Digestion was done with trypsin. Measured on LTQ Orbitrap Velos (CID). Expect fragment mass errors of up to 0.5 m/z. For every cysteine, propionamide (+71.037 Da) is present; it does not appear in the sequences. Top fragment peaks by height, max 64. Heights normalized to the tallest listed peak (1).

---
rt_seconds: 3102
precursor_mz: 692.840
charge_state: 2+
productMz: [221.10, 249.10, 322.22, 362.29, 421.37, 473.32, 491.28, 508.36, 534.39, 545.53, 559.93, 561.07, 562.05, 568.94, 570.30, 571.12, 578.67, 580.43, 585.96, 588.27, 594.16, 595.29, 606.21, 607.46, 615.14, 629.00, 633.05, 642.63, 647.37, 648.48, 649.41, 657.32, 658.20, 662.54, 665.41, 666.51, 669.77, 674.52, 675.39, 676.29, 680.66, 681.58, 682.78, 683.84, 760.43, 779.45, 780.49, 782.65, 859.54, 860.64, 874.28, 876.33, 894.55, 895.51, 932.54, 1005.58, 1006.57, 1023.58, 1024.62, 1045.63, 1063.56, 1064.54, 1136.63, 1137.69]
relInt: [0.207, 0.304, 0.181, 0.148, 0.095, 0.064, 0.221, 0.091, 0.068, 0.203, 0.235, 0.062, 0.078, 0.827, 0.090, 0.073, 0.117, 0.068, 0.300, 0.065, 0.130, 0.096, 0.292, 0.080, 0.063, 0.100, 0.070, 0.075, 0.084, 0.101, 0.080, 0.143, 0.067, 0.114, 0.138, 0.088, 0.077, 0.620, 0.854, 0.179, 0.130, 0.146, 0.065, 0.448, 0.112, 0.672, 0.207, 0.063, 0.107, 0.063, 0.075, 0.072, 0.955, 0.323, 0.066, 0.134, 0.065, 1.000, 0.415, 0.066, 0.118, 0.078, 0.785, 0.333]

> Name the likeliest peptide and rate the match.
TFIEDSPSSVFR
Certainty: secure

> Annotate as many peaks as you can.
| m/z | ion |
|---|---|
| 221.10 | a2 |
| 249.10 | b2 |
| 322.22 | y2 |
| 362.29 | b3 |
| 421.37 | y3 |
| 473.32 | b4-H2O |
| 491.28 | b4 |
| 508.36 | y4 |
| 559.93 | y10-H2O(2+) |
| 568.94 | y10(2+) |
| 588.27 | b5-H2O |
| 606.21 | b5 |
| 675.39 | y6-NH3 or b6-H2O |
| 683.84 | precursor-H2O(2+) |
| 779.45 | y7 |
| 780.49 | y7 iso1 |
| 894.55 | y8 |
| 895.51 | y8 iso1 |
| 1005.58 | y9-H2O |
| 1023.58 | y9 |
| 1024.62 | y9 iso1 |
| 1045.63 | b10-H2O |
| 1063.56 | b10 |
| 1064.54 | b10 iso1 |
| 1136.63 | y10 |
| 1137.69 | y10 iso1 |

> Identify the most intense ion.
m/z 1023.58 is labelled y9, which refers to the last 9 residues (EDSPSSVFR), charge 1+.

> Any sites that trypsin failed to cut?
Missed cleavages: none.

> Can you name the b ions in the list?
b2, b3, b4, b5 and b10.

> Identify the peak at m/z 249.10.
Ion: b2. m/z: 249.10. Corresponds to the first 2 residues (TF), charge 1+.